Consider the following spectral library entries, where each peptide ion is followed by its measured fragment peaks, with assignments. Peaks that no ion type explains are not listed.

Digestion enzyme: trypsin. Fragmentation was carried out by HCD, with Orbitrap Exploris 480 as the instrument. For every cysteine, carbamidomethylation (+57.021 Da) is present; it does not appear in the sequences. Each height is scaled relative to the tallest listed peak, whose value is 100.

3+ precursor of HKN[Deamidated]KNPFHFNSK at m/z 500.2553
110.071	100	immonium H
120.081	5	immonium F
129.102	72	y1-H2O
130.086	9	y1-NH3
147.112	12	y1
216.134	3	y2-H2O
234.144	8	y2
244.130	5	int. KN[Deamidated]
248.150	7	b2-H2O
262.119	3	int. FN
266.161	16	b2
285.135	6	int. FH
303.161	7	b5-H2O(2+)
303.654	4	b5-NH3(2+)
312.166	8	b5(2+)
316.660	6	y5(2+)
348.187	9	y3
358.172	5	int. N[Deamidated]KN
381.189	3	b3
382.187	4	int. PFH
434.227	5	b7(2+)
438.722	11	y7(2+)
494.251	4	prec-H2O(3+)
495.255	14	y4
502.754	5	b8(2+)
605.310	6	b5-H2O
617.305	7	y10(2+)
632.315	25	y5
681.353	3	y11(2+)
779.388	8	y6
876.436	17	y7
990.475	4	y8
Confidence: high